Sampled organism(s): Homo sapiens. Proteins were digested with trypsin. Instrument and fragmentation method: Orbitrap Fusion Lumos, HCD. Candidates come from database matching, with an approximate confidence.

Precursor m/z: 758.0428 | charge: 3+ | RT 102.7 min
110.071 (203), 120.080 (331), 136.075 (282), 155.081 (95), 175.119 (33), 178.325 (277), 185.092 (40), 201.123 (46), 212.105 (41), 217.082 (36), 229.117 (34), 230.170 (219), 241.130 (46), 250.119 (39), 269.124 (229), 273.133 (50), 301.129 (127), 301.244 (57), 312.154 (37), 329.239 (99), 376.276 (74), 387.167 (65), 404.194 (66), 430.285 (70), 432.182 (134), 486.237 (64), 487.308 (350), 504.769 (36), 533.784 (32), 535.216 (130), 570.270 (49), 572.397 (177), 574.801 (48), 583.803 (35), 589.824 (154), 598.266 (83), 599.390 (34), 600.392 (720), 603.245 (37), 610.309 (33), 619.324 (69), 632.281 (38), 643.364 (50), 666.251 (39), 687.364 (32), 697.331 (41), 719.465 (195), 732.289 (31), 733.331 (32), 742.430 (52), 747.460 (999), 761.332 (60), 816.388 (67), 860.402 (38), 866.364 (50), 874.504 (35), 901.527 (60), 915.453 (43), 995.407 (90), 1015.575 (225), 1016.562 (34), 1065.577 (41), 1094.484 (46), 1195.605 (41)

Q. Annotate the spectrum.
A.
* 110.071 = imm. H
* 120.080 = imm. F
* 136.075 = imm. Y
* 155.081 = int PG
* 201.123 = int SI
* 217.082 = y2-H2O
* 229.117 = int VE
* 230.170 = whole tag
* 269.124 = int PGN
* 273.133 = int HY-CO
* 301.129 = int HY
* 301.244 = a1
* 329.239 = b1
* 430.285 = b2
* 487.308 = b3
* 535.216 = y4
* 572.397 = a4
* 600.392 = b4
* 666.251 = y5
* 719.465 = a5
* 747.460 = b5
* 761.332 = y6-H2O
* 866.364 = y7
* 901.527 = b7
* 995.407 = y8
* 1015.575 = b8
* 1094.484 = y9

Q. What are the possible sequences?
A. {"[TMT6plex]-VTGLFPGNYVESIMHYTD": 0.99}